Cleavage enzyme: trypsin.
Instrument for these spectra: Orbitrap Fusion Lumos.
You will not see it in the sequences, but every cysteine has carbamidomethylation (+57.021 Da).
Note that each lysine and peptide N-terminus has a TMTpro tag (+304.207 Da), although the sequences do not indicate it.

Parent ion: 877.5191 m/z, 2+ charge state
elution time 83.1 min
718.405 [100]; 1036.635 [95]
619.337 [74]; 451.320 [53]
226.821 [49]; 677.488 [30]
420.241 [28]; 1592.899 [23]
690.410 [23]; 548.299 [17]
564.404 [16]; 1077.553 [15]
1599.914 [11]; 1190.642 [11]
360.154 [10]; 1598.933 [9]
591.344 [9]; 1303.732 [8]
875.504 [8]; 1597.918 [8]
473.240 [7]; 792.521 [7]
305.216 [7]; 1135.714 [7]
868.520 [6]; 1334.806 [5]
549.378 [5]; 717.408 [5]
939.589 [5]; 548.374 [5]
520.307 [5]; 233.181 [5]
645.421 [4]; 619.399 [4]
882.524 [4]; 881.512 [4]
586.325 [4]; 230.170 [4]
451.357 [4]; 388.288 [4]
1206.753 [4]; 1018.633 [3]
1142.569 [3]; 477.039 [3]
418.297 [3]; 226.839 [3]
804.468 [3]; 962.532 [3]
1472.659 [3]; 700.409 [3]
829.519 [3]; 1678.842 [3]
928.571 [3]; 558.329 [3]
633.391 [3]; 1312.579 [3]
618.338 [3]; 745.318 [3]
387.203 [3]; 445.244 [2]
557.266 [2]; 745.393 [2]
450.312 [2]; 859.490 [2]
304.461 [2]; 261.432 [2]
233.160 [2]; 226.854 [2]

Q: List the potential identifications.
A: DQAVPFDLIK - 0.99

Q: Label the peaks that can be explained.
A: 718.405 [b4], 1036.635 [y6], 619.337 [b3], 451.320 [y1], 677.488 [y3], 420.241 [b1], 690.410 [a4], 548.299 [b2], 564.404 [y2], 1077.553 [b7], 1190.642 [b8], 360.154 [int. PFD], 591.344 [a3], 1303.732 [b9], 473.240 [int. PFDL], 792.521 [y4], 305.216 [whole tag], 1135.714 [y7], 868.520 [precursor-H2O²⁺], 1334.806 [y9], 939.589 [y5], 520.307 [a2], 586.325 [int. PFDLI], 1206.753 [y8], 1018.633 [y6-H2O], 962.532 [b6]